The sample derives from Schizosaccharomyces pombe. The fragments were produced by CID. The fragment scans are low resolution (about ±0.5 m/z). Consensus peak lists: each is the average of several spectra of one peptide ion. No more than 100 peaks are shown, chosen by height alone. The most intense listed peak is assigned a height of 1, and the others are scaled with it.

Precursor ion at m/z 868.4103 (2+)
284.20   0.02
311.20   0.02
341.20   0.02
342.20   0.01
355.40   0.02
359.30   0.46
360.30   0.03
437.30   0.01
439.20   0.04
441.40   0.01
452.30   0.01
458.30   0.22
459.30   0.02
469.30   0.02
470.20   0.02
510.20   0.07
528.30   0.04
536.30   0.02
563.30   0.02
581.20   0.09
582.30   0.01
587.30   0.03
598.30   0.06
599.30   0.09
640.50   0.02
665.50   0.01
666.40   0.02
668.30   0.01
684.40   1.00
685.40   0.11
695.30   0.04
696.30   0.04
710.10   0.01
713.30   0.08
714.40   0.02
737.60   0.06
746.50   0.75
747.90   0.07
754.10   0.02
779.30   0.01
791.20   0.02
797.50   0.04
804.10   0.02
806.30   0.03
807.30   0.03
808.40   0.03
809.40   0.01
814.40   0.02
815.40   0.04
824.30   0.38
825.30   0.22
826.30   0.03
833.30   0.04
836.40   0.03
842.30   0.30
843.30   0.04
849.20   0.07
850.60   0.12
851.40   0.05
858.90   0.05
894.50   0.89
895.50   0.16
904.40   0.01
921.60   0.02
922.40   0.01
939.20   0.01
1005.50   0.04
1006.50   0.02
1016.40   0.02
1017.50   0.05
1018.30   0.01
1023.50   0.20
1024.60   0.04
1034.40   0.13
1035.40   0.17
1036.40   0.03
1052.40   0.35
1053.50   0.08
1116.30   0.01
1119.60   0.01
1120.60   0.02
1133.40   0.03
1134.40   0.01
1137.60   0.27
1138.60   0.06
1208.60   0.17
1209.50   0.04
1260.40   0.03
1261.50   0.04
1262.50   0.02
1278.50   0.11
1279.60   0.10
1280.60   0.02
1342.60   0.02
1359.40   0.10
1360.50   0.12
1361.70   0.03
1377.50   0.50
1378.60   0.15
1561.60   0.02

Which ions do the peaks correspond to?
359.30 is y3+ +PSR; 458.30 is y4+ +V; 587.30 is y5+ +E; 684.40 is y6+ +P; 797.50 is y7+ +L; 894.50 is y8+ +P; 1023.50 is y9+ +E; 1137.60 is y10+ +N; 1208.60 is y11+ +A; 1279.60 is y12+ +A; 640.50 is y12++; 746.50 is y14++ +PD; 804.10 is y15++ +D; 528.30 is b5+; 599.30 is b6+ +A; 713.30 is b7+ +N; 842.30 is b8+ +E; 1052.40 is b10+ +PL; 1278.50 is b12+ +PE; 1377.50 is b13+ +V; 341.20 is y3-H2O+; 1005.50 is y9-H2O+; 439.20 is b4-H2O+; 510.20 is b5-H2O+; 581.20 is b6-H2O+; 695.30 is b7-H2O+; 696.30 is b7-NH3+; 824.30 is b8-H2O+; 1034.40 is b10-H2O+; 1035.40 is b10-NH3+; 1261.50 is b12-NH3+; 1360.50 is b13-NH3+; 360.30 is y3+ isotope; 459.30 is y4+ isotope; 582.30 is b6-H2O+ isotope; 685.40 is y6+ isotope; 714.40 is b7+ isotope; 843.30 is b8+ isotope; 895.50 is y8+ isotope; 1024.60 is y9+ isotope; 1036.40 is b10-NH3+ isotope; 1053.50 is b10+ isotope; 1138.60 is y10+ isotope; 1209.50 is y11+ isotope; 1262.50 is b12-NH3+ isotope; 1280.60 is y12+ isotope; 1361.70 is b13-NH3+ isotope; 1378.60 is b13+ isotope

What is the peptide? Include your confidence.
1. EDPDAANEPLPEVPSR (prob. 99%)

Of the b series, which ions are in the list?
b5, b6, b7, b8, b10, b12 and b13.

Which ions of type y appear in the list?
y3, y4, y5, y6, y7, y8, y9, y10, y11, y12, y14 and y15.